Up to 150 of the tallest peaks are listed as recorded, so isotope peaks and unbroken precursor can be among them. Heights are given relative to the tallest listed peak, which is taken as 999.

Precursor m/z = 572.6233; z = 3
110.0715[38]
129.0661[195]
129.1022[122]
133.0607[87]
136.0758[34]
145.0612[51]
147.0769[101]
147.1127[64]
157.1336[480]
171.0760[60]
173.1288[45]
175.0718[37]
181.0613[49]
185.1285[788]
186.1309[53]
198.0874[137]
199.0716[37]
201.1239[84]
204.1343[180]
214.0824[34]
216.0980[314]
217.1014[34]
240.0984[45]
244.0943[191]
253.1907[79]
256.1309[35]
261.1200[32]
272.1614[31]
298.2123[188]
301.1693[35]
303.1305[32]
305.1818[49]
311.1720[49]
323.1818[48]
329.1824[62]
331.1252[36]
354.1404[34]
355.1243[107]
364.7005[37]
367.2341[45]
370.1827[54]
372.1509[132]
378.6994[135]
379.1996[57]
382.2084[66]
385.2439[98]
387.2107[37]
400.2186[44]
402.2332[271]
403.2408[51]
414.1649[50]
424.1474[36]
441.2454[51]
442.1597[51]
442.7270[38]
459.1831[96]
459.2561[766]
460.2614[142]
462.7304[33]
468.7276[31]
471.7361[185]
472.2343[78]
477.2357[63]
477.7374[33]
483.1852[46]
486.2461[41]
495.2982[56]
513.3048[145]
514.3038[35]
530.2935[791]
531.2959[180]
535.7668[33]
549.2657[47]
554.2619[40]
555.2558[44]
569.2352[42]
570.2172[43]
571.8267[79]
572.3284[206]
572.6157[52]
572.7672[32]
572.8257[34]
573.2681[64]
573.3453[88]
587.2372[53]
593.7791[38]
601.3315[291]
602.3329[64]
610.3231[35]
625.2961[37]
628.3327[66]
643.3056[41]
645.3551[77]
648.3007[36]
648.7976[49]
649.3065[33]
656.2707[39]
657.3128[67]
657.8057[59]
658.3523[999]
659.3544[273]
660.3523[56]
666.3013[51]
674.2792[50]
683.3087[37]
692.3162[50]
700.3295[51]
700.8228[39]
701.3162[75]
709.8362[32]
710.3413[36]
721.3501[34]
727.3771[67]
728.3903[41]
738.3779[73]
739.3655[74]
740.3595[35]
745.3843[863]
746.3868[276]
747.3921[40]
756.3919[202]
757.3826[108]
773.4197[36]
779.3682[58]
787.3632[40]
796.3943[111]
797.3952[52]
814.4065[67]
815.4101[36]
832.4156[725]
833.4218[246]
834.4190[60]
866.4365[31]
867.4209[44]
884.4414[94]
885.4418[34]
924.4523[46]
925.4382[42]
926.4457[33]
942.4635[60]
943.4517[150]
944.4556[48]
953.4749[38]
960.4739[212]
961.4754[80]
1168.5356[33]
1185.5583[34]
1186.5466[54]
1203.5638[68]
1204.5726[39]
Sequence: LALSQN[Deamidated]QQSSGAAGPTGK
Estimated confidence: highly likely
Lower-ranked matches: n/a
PTMs: deamidation on N6; Molecular formula: C70H118N22O28; Precursor mass error: -0.3 ppm; Share of listed intensity explained: 77%; Cleavages seen: 16 of 17; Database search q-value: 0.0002; From protein: Luc7-like protein 3 (LUC7L3, O95232); Protein positions: 107-124; Protein's organism: Homo sapiens; Measured neutral mass: 1714.848 Da
Assigned peaks: y8 (658.35); y9 (745.38); y6 (530.29); b2 (185.13); y5 (459.26); y10 (832.42); a2 (157.13); int. SQ (216.10); y7 (601.33); y9 isotope (746.39); y8 isotope (659.35); y4 (402.23); y10 isotope (833.42); y11 (960.47); b7 (756.39); int. GA (129.07); int. QN[Deamidated] (244.09); b3 (298.21); y11-18^2 (471.74); y2 (204.13); y6 isotope (531.30); y11-17 (943.45); b5 (513.30); y5 isotope (460.26); int. SQ-18 (198.09); int. QN[Deamidated]Q (372.15); y1-18 (129.10); int. SS-28 (147.08); b4 (385.24); int. SQN[Deamidated]Q (459.18); b8 (884.44); int. LS (201.12); y11 isotope (961.48); y11-18^2 isotope (472.23); y15-17^2 (701.32); b7-17 (739.37); b7-18 (738.38); y13 (1203.56); y14-18^2 (657.31); y9-18 (727.38); y10-18 (814.41); b6 (628.33); y7 isotope (602.33); y1 (147.11); int. LSQ (329.18); y10 2nd isotope (834.42); y11-18 (942.46); y14-17^2 (657.81); y8 2nd isotope (660.35); b2 isotope (186.13); y5-18 (441.25); int. SG (145.06); y4 isotope (403.24); int. LSQ-18 (311.17); y3 (305.18); y11-17 isotope (944.46); int. LS-28 (173.13); b4-18 (367.23); b8-17 (867.42); int. ALSQ (400.22); a7 (728.39); y9 2nd isotope (747.39); y15-18^2 (700.82); y13 isotope (1204.57); b9-18 (953.47); int. SS (175.07); y10-18 isotope (815.41); int. SQN[Deamidated] (331.13); y7^2 (301.17); b5 isotope (514.30); b6-18 (610.32); int. GPT (256.13); y13-18 (1185.56); int. SQ isotope (217.10); b8 isotope (885.44); y12-18^2 (535.77); int. QSS (303.13); b8-18 (866.44); int. ALS (272.16)

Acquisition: Material from Homo sapiens was analysed. Recorded for this sample: material: cell lysate affinity pull-down. The digesting enzyme was trypsin. Mass spectrometer: Q Exactive Plus. Fragmentation method: HCD.